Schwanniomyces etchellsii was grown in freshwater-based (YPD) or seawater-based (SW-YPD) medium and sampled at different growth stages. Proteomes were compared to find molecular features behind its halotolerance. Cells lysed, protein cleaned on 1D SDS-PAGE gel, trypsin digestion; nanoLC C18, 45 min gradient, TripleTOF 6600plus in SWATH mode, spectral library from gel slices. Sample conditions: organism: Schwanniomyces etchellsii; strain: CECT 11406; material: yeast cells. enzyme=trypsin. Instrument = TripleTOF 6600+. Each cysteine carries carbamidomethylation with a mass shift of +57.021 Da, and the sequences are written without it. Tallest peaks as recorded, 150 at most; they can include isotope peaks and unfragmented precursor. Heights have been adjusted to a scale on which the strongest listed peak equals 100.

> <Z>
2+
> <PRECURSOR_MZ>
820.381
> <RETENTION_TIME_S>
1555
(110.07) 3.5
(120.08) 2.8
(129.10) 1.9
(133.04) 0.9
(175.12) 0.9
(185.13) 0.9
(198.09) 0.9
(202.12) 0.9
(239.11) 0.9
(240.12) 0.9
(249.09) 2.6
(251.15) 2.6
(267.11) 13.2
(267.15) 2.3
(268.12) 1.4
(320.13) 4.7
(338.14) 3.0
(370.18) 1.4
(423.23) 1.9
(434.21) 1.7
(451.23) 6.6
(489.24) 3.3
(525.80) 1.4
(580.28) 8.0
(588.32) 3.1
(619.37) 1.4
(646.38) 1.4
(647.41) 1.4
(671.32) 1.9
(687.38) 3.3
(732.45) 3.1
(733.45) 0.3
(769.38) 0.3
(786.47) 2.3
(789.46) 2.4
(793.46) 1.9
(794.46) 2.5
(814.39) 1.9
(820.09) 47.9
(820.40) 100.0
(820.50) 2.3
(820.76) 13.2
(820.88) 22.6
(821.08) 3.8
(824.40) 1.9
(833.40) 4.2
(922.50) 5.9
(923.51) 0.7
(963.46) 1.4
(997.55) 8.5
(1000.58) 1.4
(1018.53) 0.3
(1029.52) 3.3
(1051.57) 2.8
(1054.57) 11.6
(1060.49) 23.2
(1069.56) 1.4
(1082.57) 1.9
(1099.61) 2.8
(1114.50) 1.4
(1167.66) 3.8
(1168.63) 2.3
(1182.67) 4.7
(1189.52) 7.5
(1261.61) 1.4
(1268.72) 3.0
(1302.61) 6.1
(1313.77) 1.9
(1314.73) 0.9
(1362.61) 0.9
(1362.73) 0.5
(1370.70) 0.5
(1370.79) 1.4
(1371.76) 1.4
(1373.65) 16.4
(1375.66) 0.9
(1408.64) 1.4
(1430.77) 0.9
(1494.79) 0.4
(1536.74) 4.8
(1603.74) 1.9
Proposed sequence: HEALEPYEFYWR - near certain
Molecular formula: C79H102N18O21; Calculated mass: 1638.7467 Da; Share of listed intensity explained: 24%; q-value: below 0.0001; Stretches of unproven order: H1-E2, P6-E8, F9-W11
Assignments:
175.12 y1
671.32 y4
1060.49 y7
1189.52 y8
1302.61 y9
1373.65 y10
267.11 b2
338.14 b3
451.23 b4
580.28 b5
249.09 b2-H2O
320.13 b3-H2O
423.23 a4
185.13 AL internal
110.07 H immonium
120.08 F immonium